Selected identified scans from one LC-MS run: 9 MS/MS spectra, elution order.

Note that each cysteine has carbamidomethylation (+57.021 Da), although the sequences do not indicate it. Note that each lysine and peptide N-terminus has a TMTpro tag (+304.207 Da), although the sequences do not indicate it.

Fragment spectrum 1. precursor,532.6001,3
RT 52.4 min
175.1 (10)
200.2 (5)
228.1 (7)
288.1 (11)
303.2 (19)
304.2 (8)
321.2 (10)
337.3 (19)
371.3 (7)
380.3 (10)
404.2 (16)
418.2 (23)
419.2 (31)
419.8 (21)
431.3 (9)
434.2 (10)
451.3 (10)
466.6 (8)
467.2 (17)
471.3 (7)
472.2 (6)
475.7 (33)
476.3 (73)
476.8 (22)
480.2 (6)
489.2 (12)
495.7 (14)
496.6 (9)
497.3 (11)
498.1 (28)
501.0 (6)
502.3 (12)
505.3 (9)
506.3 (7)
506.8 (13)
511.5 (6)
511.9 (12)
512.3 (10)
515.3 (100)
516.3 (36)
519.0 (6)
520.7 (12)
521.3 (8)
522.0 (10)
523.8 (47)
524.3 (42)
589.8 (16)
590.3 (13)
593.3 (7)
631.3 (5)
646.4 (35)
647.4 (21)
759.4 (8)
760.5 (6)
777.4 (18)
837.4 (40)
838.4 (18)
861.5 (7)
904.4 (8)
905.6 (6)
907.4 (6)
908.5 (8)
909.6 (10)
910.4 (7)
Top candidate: SGGSDELDLDQR - good
Assignments:
  175.1 y_1
  303.2 y_2
  371.3 y_6-H2O^2
  380.3 y_6^2
  418.2 y_3
  419.2 b_6^2
  431.3 b_2-H2O
  475.7 b_7^2
  502.3 y_8^2
  524.3 b_8-H2O^2
  589.8 b_9^2
  593.3 b_4
  646.4 y_5
  759.4 y_6
  837.4 b_6
  838.4 b_6+i

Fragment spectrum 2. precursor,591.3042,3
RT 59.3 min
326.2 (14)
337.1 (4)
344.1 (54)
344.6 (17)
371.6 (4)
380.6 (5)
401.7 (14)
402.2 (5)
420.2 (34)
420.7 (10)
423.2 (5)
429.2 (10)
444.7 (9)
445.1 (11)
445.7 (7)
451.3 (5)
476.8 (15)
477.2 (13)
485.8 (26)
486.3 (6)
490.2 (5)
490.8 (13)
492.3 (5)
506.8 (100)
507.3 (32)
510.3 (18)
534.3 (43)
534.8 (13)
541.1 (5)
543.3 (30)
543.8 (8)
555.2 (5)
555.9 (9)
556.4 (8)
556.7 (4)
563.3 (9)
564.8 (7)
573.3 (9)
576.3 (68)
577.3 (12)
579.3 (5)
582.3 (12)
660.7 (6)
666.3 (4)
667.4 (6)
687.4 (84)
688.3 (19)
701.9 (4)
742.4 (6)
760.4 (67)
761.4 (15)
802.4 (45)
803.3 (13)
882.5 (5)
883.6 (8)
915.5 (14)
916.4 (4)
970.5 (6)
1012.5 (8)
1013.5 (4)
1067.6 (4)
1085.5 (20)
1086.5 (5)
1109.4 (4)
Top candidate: GDVPSPIDPPTGCR - good
Assignments:
  344.1 y_6^2
  401.7 y_7^2
  429.2 b_6^2
  476.8 b_7-H2O^2
  477.2 b_2
  485.8 b_7^2
  506.8 y_9^2
  534.3 b_8-H2O^2
  543.3 b_8^2
  573.3 y_5-NH3
  576.3 b_3
  577.3 b_3+i
  687.4 y_6
  688.3 y_6+i
  742.4 b_5-H2O
  760.4 b_5
  761.4 b_5+i
  802.4 y_7
  803.3 y_7+i
  915.5 y_8
  916.4 y_8+i
  970.5 b_7
  1012.5 y_9
  1013.5 y_9+i
  1067.6 b_8-H2O
  1085.5 b_8
  1086.5 b_8+i

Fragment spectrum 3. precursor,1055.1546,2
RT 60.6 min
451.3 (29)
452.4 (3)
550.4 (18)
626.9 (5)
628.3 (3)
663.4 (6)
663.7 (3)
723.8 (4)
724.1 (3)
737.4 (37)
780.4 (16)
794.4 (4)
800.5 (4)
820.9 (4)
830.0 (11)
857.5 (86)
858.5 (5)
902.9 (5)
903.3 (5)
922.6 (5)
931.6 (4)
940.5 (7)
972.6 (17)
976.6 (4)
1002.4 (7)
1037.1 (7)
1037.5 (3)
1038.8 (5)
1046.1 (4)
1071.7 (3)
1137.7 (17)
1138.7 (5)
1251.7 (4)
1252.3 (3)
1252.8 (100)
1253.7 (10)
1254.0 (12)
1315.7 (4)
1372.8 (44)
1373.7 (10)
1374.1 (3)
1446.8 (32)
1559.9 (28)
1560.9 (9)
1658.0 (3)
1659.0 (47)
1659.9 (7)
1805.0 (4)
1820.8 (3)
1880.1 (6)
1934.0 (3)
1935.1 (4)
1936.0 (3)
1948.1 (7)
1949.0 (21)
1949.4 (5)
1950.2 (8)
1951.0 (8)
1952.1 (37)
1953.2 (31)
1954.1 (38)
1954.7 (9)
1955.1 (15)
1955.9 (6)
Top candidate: KGPFVDGHLVK - firm
Assignments:
  451.3 y_1
  452.4 y_1+i
  550.4 y_2
  626.9 b_6^2
  663.4 y_3
  737.4 b_1
  780.4 b_9^2
  794.4 b_2
  800.5 y_4
  830.0 b_10^2
  857.5 y_5
  858.5 y_5+i
  972.6 y_6
  1038.8 b_4
  1046.1 parent-H2O^2
  1071.7 y_7
  1137.7 b_5
  1138.7 b_5+i
  1252.8 b_6
  1253.7 b_6+i
  1315.7 y_9
  1372.8 y_10
  1373.7 y_10+i
  1446.8 b_8
  1559.9 b_9
  1560.9 b_9+i
  1659.0 b_10
  1659.9 b_10+i

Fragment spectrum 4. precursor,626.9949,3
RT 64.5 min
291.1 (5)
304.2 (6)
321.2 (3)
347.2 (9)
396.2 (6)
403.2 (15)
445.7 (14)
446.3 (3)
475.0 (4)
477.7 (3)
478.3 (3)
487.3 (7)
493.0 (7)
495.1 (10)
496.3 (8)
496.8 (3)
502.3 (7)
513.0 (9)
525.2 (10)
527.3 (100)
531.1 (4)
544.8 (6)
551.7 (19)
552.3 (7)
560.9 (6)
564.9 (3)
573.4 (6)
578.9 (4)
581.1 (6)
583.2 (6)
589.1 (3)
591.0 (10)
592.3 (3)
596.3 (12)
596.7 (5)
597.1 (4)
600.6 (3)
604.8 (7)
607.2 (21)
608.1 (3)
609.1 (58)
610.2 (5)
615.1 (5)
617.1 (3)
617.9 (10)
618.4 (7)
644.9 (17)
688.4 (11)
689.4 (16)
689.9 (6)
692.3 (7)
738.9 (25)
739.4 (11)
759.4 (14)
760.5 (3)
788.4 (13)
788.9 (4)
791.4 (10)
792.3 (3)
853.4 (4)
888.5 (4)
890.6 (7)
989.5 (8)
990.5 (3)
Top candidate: GSDGAVVTEADAVVER - good
Assignments:
  304.2 y_2
  403.2 y_3
  445.7 b_7^2
  495.1 y_9^2
  502.3 y_4
  544.8 y_10^2
  551.7 b_9-H2O^2
  573.4 y_5
  596.3 b_10^2
  644.9 b_11-H2O^2
  688.4 y_6
  689.4 b_12^2
  692.3 b_5
  738.9 b_13^2
  759.4 y_7
  760.5 y_7+i
  788.4 b_14^2
  791.4 b_6
  792.3 b_6+i
  888.5 y_8
  890.6 b_7
  989.5 y_9
  990.5 y_9+i

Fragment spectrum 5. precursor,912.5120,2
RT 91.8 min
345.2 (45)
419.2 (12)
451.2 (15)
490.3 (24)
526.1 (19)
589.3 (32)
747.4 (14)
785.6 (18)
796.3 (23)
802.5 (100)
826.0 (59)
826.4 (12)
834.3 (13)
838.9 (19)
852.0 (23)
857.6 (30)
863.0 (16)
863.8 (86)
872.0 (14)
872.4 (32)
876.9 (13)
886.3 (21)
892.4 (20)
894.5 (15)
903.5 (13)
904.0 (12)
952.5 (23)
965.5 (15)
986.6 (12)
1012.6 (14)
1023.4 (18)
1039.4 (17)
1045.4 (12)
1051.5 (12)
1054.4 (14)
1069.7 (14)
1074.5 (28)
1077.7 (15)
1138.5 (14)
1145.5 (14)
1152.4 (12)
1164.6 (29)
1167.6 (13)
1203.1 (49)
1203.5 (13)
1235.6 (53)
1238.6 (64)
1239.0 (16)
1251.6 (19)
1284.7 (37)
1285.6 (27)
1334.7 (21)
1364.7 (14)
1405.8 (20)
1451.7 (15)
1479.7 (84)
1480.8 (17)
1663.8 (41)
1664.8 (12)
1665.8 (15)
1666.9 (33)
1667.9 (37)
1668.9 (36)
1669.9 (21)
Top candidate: NAVASYEVLIDGLR - firm
Assignments:
  345.2 y_3
  419.2 b_1
  490.3 b_2
  589.3 b_3
  747.4 b_5
  785.6 y_7
  892.4 b_6-H2O
  903.5 parent-H2O^2
  1039.4 b_7
  1077.7 y_9
  1138.5 b_8
  1164.6 y_10
  1235.6 y_11
  1251.6 b_9
  1334.7 y_12
  1364.7 b_10
  1405.8 y_13
  1479.7 b_11
  1480.8 b_11+i

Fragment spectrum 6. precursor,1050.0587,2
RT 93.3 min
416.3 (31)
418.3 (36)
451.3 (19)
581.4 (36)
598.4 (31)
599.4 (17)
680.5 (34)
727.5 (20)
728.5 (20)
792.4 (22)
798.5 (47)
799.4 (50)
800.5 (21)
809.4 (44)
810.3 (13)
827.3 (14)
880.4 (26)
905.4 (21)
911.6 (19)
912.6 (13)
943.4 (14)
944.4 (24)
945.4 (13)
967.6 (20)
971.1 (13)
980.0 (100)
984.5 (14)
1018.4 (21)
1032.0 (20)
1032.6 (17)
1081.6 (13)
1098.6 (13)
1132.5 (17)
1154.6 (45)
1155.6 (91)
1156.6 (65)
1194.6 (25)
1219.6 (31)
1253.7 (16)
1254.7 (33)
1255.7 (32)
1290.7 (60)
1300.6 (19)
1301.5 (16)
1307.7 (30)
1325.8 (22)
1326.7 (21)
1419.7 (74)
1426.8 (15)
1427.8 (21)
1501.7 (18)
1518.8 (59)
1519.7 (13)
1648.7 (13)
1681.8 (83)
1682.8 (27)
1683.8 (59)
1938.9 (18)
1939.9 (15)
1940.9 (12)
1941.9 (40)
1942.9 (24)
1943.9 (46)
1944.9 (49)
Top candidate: LYVEASNLLCTDAGLR - firm
Assignments:
  416.3 y_4
  418.3 b_1
  581.4 b_2
  680.5 b_3
  792.4 y_7
  809.4 b_4
  810.3 b_4+i
  880.4 b_5
  905.4 y_8
  967.6 b_6
  1018.4 y_9
  1081.6 b_7
  1132.5 y_10
  1194.6 b_8
  1219.6 y_11
  1290.7 y_12
  1307.7 b_9
  1419.7 y_13
  1501.7 y_14-NH3
  1518.8 y_14
  1519.7 y_14+i
  1681.8 y_15
  1682.8 y_15+i
  1683.8 b_12

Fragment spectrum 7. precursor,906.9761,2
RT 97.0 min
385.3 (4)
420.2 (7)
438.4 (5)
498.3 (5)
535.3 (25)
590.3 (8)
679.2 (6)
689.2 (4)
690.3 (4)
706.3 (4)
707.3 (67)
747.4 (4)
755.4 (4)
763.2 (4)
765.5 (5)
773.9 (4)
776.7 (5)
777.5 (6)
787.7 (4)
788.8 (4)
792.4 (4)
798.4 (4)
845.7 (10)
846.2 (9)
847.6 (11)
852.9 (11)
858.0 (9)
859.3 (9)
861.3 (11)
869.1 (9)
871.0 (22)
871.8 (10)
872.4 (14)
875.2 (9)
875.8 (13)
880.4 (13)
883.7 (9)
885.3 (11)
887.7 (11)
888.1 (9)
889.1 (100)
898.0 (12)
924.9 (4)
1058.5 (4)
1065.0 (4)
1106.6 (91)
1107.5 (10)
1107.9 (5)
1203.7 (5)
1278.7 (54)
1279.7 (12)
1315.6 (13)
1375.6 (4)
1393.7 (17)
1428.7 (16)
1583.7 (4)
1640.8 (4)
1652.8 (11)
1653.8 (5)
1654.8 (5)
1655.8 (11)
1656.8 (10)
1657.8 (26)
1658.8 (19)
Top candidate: DDGDGFFSAVLPLR - good
Assignments:
  385.3 y_3
  420.2 b_1
  498.3 y_4
  535.3 b_2
  689.2 b_4-H2O
  707.3 b_4
  755.4 y_7
  898.0 parent-H2O^2
  1058.5 b_7
  1106.6 y_10
  1107.5 y_10+i
  1203.7 y_11-H2O
  1278.7 y_12
  1279.7 y_12+i
  1315.6 b_10
  1393.7 y_13
  1428.7 b_11

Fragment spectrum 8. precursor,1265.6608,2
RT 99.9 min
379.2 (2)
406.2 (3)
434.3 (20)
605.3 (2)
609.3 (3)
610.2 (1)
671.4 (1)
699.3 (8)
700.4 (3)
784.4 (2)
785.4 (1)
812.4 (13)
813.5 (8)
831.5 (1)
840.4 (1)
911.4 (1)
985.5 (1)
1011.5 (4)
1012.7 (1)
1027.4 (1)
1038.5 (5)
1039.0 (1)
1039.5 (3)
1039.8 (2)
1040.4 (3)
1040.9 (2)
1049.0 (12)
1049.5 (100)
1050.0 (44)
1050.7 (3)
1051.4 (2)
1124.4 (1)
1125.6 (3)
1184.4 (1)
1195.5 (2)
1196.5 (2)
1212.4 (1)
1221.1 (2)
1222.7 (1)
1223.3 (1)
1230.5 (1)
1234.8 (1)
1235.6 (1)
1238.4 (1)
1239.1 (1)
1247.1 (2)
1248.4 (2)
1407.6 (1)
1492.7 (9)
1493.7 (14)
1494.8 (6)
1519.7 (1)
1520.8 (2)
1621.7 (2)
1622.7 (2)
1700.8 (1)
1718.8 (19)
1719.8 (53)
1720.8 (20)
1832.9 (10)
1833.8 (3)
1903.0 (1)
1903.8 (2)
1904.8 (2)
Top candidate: EPPALPEPEAALTATETFWR - firm
Assignments:
  406.2 a_1
  434.3 b_1
  609.3 y_4
  610.2 y_4+i
  699.3 b_4
  700.4 b_4+i
  812.4 b_5
  813.5 b_5+i
  1011.5 y_8
  1038.5 b_7
  1049.5 y_19^2
  1492.7 y_13
  1621.7 y_14
  1622.7 y_14+i
  1718.8 y_15
  1903.8 b_16-H2O
  1904.8 b_16-H2O+i

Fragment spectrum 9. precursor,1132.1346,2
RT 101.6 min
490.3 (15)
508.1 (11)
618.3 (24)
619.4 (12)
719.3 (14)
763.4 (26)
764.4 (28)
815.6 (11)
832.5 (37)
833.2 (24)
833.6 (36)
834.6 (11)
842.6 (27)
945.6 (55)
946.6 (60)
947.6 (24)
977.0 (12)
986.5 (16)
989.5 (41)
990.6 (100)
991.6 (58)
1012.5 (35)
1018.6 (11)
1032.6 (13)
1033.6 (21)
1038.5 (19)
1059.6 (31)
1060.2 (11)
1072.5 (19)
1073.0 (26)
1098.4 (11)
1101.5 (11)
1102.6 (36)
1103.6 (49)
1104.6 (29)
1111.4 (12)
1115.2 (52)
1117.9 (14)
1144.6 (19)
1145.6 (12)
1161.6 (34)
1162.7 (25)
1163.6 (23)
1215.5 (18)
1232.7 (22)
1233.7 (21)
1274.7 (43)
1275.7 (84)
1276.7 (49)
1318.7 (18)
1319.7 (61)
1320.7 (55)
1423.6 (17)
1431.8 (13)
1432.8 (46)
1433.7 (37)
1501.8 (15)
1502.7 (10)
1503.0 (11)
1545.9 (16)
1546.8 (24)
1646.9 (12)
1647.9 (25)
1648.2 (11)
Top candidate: GGAQTLLSELPEGVVGYLR - firm
Assignments:
  490.3 b_3
  508.1 y_4
  618.3 b_4
  619.4 b_4+i
  719.3 b_5
  763.4 y_7
  832.5 b_6
  945.6 b_7
  989.5 y_9
  1032.6 b_8
  1102.6 y_10
  1144.6 b_9-NH3
  1145.6 b_9-NH3+i
  1161.6 b_9
  1162.7 b_9+i
  1274.7 b_10
  1318.7 y_12
  1431.8 y_13

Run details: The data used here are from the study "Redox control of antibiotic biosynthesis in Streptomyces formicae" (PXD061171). This sample is of Streptomyces formicae origin. Sample details: material: whole-cell biomass; medium: SFM agar; time: 5 days growth. Protease used: trypsin. The instrument in this experiment was Orbitrap Eclipse; ions were fragmented by CID. MS2 resolution: low (0.5 m/z tolerance).